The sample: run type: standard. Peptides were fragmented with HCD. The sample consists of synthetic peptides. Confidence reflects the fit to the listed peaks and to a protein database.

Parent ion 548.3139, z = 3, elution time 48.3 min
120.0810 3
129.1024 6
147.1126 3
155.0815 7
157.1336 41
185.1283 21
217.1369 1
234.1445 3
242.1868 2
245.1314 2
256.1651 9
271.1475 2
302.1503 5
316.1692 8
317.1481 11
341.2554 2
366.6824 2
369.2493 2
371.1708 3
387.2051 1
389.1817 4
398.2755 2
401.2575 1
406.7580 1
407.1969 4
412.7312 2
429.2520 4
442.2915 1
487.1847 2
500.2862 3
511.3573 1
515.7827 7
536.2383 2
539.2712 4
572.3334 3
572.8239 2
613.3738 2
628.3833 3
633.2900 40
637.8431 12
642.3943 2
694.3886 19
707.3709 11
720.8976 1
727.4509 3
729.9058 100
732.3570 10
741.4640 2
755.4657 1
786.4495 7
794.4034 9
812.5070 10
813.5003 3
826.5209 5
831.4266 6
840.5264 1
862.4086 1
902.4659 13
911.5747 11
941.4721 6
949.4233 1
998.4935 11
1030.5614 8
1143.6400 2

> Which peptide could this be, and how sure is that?
ALALMIKAVVPEMEK - 0.99

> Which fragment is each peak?
y13²⁺ at 729.91, a2 at 157.13, y5 at 633.29, b2 at 185.13, y12²⁺ at 694.39, y8 at 902.47, y11²⁺ at 637.84, b9 at 911.57, y5²⁺ at 317.15, y6 at 732.36, b8 at 812.51, b3 at 256.17, int(ALM) at 316.17, y9 at 1030.56, y14²⁺ at 786.45, y9²⁺ at 515.78, y1-H2O at 129.10, y7 at 831.43, y3-H2O at 389.18, int(LALM) at 429.25, y3 at 407.20, b5 at 500.29, y1 at 147.11, int(KAVV) at 398.28, int(LM) at 245.13, b6 at 613.37, y10 at 1143.64, y4 at 536.24, int(IK) at 242.19, b4 at 369.25, y6²⁺ at 366.68, a4 at 341.26, b7 at 741.46, int(PEME) at 487.18, int(LM-CO) at 217.14, y13-H2O²⁺ at 720.90, b8²⁺ at 406.76

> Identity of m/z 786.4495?
The ion y14²⁺ accounts for m/z 786.4495: the last 14 residues (LALMIKAVVPEMEK), charge 2+.

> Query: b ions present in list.
b2, b3, b4, b5, b6, b7, b8 and b9.

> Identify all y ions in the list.
y1, y3, y4, y5, y6, y7, y8, y9, y10, y11, y12, y13 and y14.

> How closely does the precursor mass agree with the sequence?
Referenced to the computed m/z of 548.3139, the error is +0.1 ppm.